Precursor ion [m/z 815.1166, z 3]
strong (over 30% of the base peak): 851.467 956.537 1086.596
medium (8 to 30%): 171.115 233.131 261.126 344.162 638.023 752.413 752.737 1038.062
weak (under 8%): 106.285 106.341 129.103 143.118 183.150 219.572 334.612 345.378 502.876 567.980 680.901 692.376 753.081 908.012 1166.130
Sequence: IGTPYPLPEDLVLEFLSRVER
Posterior probability: 0.90
Mods: none; Formula: C113H179N27O33; Matched intensity: 69%; Backbone bonds with an ion: 7 of 20; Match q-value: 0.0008; Protein: Indolepyruvate oxidoreductase subunit IorA (SAMN02745219_00227, A0A1M6APK7); Precursor neutral mass: 2442.328 Da; Order not shown by the fragments: I1-G2, P8-D10, L11-R21
Annotation:
a2 143.118
b2 171.115
internal-PY-CO 233.131
internal-PY 261.126
y11²⁺ 680.901
y14²⁺ 851.467
y15²⁺ 908.012
y16²⁺ 956.537
y17²⁺ 1038.062
y18²⁺ 1086.596

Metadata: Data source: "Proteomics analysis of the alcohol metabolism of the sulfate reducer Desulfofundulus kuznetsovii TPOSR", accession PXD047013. Sample from Desulfofundulus sp. TPOSR. Recorded for this sample: strain: TPOSR (DSM 110707); genome: GCF_011393055.1; material: cells; treatment: lactate (20 mM) as electron donor; time: mid-exponential phase. For digestion, trypsin was used. Acquisition: HCD on Orbitrap Exploris 480.